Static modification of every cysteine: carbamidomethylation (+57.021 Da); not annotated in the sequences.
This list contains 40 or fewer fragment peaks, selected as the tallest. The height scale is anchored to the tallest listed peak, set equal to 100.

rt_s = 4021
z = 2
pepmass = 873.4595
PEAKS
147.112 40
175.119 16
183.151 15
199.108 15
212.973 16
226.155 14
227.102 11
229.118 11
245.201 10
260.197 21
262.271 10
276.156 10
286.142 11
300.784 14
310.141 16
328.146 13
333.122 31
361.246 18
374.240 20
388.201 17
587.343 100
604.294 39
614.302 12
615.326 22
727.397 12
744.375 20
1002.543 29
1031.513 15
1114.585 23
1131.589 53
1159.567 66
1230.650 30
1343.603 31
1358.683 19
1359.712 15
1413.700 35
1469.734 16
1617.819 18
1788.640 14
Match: KMQQVESSLQPETLK
How sure: 99%
Other possibilities: n/a
Mods: none | Formula: C74H128N20O26S | Monoisotopic mass: 1744.9029 Da | Share of listed intensity explained: 56% | Precursor neutral mass: 1744.904 Da | Specificity: one end was not made by the enzyme | Residues whose order the peaks leave open: M2-Q3, S7-L9, P11-E12
Ions assigned: y1 = 147.112 | int. PE-CO = 199.108 | int. PE = 227.102 | int. VE = 229.118 | y2 = 260.197 | y3 = 361.246 | b3 = 388.201 | y5 = 587.343 | b5 = 615.326 | b6 = 744.375 | y9 = 1002.543 | b9 = 1031.513 | y10 = 1131.589 | b10 = 1159.567 | y11 = 1230.650 | y13-NH3 = 1469.734 | y14 = 1617.819

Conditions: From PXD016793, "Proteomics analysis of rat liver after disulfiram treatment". Organism(s): Rattus norvegicus. Liver homogenized in sodium deoxycholate buffer, reduced/alkylated (TCEP, chloroacetamide), trypsin digested, SDB-RPS StageTip cleanup; nanoLC C18 120 min gradient, Q Exactive HF-X DDA top20 HCD positive mode; MaxQuant LFQ. Sample conditions: strain: Sprague-Dawley; material: liver; treatment: disulfiram; dose: 100 mg/kg body weight; medium: standard diet; time: 12 weeks. Proteins were proteolysed with trypsin. Which fragmentation method? HCD.